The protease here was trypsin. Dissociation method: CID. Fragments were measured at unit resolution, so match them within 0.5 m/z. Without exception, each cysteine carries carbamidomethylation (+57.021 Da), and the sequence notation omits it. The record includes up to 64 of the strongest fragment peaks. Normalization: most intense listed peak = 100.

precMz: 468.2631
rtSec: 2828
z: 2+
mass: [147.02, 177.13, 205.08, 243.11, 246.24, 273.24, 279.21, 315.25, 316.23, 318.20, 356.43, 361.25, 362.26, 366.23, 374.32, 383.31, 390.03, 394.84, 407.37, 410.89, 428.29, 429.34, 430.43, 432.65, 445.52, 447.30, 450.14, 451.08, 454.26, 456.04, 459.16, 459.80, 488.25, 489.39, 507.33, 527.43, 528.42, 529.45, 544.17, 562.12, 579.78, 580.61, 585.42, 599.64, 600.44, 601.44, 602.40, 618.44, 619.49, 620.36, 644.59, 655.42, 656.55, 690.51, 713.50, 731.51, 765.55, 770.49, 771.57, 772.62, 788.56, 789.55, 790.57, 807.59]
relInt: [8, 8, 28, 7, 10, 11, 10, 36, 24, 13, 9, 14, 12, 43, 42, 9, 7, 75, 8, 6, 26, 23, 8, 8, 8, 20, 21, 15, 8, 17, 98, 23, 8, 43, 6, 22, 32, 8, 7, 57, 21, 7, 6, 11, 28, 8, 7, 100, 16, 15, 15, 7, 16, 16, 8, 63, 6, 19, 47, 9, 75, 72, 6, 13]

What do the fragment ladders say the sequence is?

Taking the precursor at m/z 468.2631 with its charge of 2+, we get a neutral mass of 934.512 Da.

y series from the C-terminal end, starting value H2O + H+ (19.018):
y2 246.24: +227.22 = possibly A + R, or K/Q + V, or L/I + N
y3 374.32: +128.08 = K/Q
y4 489.39: +115.07 = D
y5 618.44: +129.05 = E
y6 731.51: +113.07 = L/I
y7 788.56: +57.05 = G
Beyond the last y ion, up to the whole peptide (MH+): 146.96 = F

Here is the b series, read from the N-terminus and starting from a proton (1.007):
b2 205.08: +204.07 = possibly F + G, or G + M(+15.99)
b3 318.20: +113.12 = L/I
b4 447.30: +129.10 = E
b6 690.51: +243.21 = possibly D + K/Q, or E + N, or G + W, or R + S
Remainder from the last b ion to MH+ minus water: 227.00 = possibly A + R, or K/Q + V, or L/I + N

Putting the steps together: FGLED(K/Q)[gap 227.22]. This is not a full sequence. Any L could be I.

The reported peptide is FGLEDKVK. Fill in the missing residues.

- VK: calculated 227.163, observed 227.22
The whole peptide comes to 934.512 Da, against 934.512 measured.

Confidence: very strong
Annotated peaks: a2+ (177.13) | b2+ (205.08) | y2+ (246.24) | b3+ (318.20) | y3-H2O+ (356.43) | y6++ (366.23) | y3+ (374.32) | y7++ (394.84) | b4+ (447.30) | precursor-H2O++ (459.16) | y4+ (489.39) | b5-H2O+ (544.17) | y5-H2O+ (600.44) | y5+ (618.44) | y5+ M+1 (619.49) | b6+ (690.51) | y6-H2O+ (713.50) | y6+ (731.51) | y7-H2O+ (770.49) | y7+ (788.56)